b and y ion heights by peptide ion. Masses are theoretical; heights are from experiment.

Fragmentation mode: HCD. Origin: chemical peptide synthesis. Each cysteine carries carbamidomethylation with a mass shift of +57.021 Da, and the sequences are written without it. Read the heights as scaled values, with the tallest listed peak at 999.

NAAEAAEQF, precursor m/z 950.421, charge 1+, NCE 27
166.086 59 y_1
186.087 341 b_2
257.124 447 b_3
294.145 375 y_2
386.167 867 b_4
423.187 83 y_3
457.204 999 b_5
494.225 133 y_4
528.241 926 b_6
565.262 169 y_5
657.284 704 b_7
694.304 106 y_6
785.342 304 b_8

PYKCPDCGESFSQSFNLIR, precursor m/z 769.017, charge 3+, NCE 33
175.119 325 y_1
261.123 180 b_2
288.203 169 y_2
381.168 51 b_6^2
389.218 99 b_3
401.287 135 y_3
461.183 32 b_7^2
489.694 27 b_8^2
515.330 272 y_4
549.249 206 b_4
554.215 106 b_9^2
597.731 105 b_10^2
662.398 361 y_5
671.266 14 b_11^2
714.782 17 b_12^2
749.430 999 y_6
761.329 88 b_6
877.489 493 y_7
878.902 25 y_15^2
921.359 29 b_7
958.917 25 y_16^2
964.521 970 y_8
978.381 39 b_8
1022.964 24 y_17^2
1107.423 76 b_9
1111.589 274 y_9
1194.455 71 b_10
1198.621 270 y_10
1327.664 38 y_11
1341.524 39 b_11
1384.686 60 y_12
1428.556 20 b_12
1544.716 24 y_13
1756.796 31 y_15

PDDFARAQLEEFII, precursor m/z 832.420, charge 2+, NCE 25
132.102 115 y_1
213.087 13 b_2
245.186 115 y_2
328.114 45 b_3
392.254 15 y_3
451.212 17 b_8^2
475.182 14 b_4
507.754 27 b_9^2
521.297 7 y_4
546.219 8 b_5
572.275 118 b_10^2
636.796 866 b_11^2
650.340 7 y_5
702.321 46 b_6
710.331 999 b_12^2
766.873 199 b_13^2
773.358 18 b_7
901.416 73 b_8
1014.500 82 b_9
1143.543 78 b_10
1189.658 11 y_10
1272.585 174 b_11
1336.726 10 y_11
1419.654 205 b_12
1532.738 10 b_13

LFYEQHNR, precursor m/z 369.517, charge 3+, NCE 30
175.119 345 y_1
213.614 36 y_3^2
261.160 92 b_2
277.643 100 y_4^2
289.162 254 y_2
342.165 211 y_5^2
423.696 999 y_6^2
426.221 478 y_3
497.230 565 y_7^2
554.279 691 y_4
683.322 826 y_5
846.385 183 y_6

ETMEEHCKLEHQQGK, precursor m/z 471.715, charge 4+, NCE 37
147.113 458 y_1
204.134 705 y_2
231.098 236 b_2
299.159 520 y_5^2
332.193 460 y_3
363.680 54 y_6^2
420.222 186 y_7^2
422.212 849 y_10^3
460.251 505 y_4
484.270 172 y_8^2
508.240 338 y_12^3
551.921 438 y_13^3
564.285 761 y_9^2
579.750 84 b_9^2
597.310 937 y_5
632.814 999 y_10^2
697.336 212 y_11^2
726.353 600 y_6
761.857 273 y_12^2
839.437 553 y_7
967.532 199 y_8
1127.563 227 y_9

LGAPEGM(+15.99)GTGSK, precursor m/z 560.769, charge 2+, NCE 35
147.113 40 y_1
171.113 309 b_2
234.145 7 y_2
242.150 84 b_3
291.166 26 y_3
392.214 8 y_4
440.197 999 y_9^2
449.235 22 y_5
475.716 103 y_10^2
596.271 11 y_6
653.292 145 y_7
782.335 114 y_8
879.388 291 y_9
950.425 25 y_10
1007.446 76 y_11

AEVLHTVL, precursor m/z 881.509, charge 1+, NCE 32
201.087 362 b_2
300.155 760 b_3
332.218 32 y_3
413.239 185 b_4
469.277 671 y_4
550.298 874 b_5
582.361 110 y_5
651.346 999 b_6
681.429 33 y_6
750.414 264 b_7

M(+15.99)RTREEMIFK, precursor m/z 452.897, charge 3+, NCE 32
147.113 789 y_1
204.136 25 y_3^2
294.181 275 y_2
407.265 20 y_3
410.193 666 b_6^2
475.713 999 b_7^2
527.273 31 y_8^2
532.255 937 b_8^2
538.306 32 y_4
605.789 416 b_9^2

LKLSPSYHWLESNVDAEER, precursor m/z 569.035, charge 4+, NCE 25
175.119 75 y_1
242.186 58 b_2
252.624 50 y_4^2
304.162 130 y_2
310.138 72 y_5^2
355.270 25 b_3
359.672 44 y_6^2
433.204 271 y_3
442.302 28 b_4
452.243 21 b_11^3
504.241 555 y_4
556.798 21 b_9^2
613.340 132 b_10^2
619.268 999 y_5
677.861 343 b_11^2
718.337 78 y_6
721.377 181 b_12^2
778.399 799 b_13^2
827.933 71 b_14^2
885.446 57 b_15^2
919.412 20 y_8

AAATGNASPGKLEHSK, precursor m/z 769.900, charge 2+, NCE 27
214.119 125 b_3
234.145 196 y_2
315.166 136 b_4
371.204 305 y_3
500.246 119 y_4
557.268 266 b_7
612.820 176 y_12^2
613.330 249 y_5
644.300 236 b_8
663.344 554 y_13^2
696.847 230 b_15^2
698.863 473 y_14^2
734.381 101 y_15^2
895.500 999 y_8
982.532 599 y_9
1053.569 202 y_10
1168.596 286 b_13
1224.633 397 y_12
1305.655 130 b_14

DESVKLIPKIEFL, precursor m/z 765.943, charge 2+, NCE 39
132.102 206 y_1
245.077 999 b_2
279.170 460 y_2
332.109 800 b_3
408.213 24 y_3
431.177 202 b_4
441.750 8 b_8^2
486.810 14 y_8^2
559.272 129 b_5
562.340 58 b_10^2
626.861 40 b_11^2
649.392 55 y_5
672.356 778 b_6
746.445 376 y_6
785.440 547 b_7
859.529 62 y_7
882.493 41 b_8
972.613 18 y_8
1010.588 30 b_9
1100.708 36 y_9
1123.672 16 b_10
1252.715 15 b_11